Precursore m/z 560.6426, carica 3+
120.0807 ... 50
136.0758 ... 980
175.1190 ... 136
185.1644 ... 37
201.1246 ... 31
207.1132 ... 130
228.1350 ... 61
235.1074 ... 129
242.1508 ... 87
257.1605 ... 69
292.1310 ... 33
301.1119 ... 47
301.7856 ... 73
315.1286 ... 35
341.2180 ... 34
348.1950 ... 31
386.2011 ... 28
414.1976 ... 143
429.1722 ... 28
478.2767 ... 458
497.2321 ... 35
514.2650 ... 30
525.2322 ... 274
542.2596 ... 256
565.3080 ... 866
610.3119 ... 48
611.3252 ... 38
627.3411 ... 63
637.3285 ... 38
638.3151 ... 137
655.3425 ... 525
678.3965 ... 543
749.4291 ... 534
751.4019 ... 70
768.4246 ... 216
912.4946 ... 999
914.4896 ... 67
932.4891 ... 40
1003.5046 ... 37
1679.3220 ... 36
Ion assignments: y1 +R 175.1190 | y4 +GFV 478.2767 | y5 +S 565.3080 | y6 +L 678.3965 | y7 +A 749.4291 | y8 +Y 912.4946 | b2 +IQ 242.1508 | b5 +GEN 542.2596 | b6 +I 655.3425 | b7 +I 768.4246 | y2-NH3 257.1605 | b5-NH3 525.2322 | b6-H2O 637.3285 | b6-NH3 638.3151 | b7-NH3 751.4019 | a5 514.2650 | internal LS 201.1246 | internal YA-CO 207.1132 | internal NI 228.1350 | internal YA 235.1074 | internal SGF 292.1310 | internal GEN 301.1119 | internal QGE 315.1286 | internal NII 341.2180 | internal IYA 348.1950 | internal GENI 414.1976 | internal QGEN 429.1722 | immonium F 120.0807 | immonium Y 136.0758
Proposed peptide: IQGENIIYALSGFVR (99%)
Molecular formula: C77H122N20O22; Calculated monoisotopic mass: 1678.9043 Da; Error: +1.0 ppm; Cleavages seen: 9 of 14; Protein match: 40S ribosomal protein S21 (SMACR_04909, A0A8S8ZQD3); Precursor neutral mass: 1678.906 Da; Termini: one end was not made by the enzyme; Order taken from the database: I1-Q2, G3-N5, G12-V14

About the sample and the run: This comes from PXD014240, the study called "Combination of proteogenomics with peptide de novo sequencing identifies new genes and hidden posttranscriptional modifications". Source species: Sordaria macrospora. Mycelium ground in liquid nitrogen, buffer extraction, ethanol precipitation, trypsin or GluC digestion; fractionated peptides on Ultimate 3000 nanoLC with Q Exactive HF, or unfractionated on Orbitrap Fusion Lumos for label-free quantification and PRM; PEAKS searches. The sample: strain: R19027 (wild type); genotype: wild type; genome: PRJNA391581; material: mycelium; time: 7 days; medium: BMM liquid medium; method: trypsin digestion, pH 8. The proteins were cleaved with trypsin.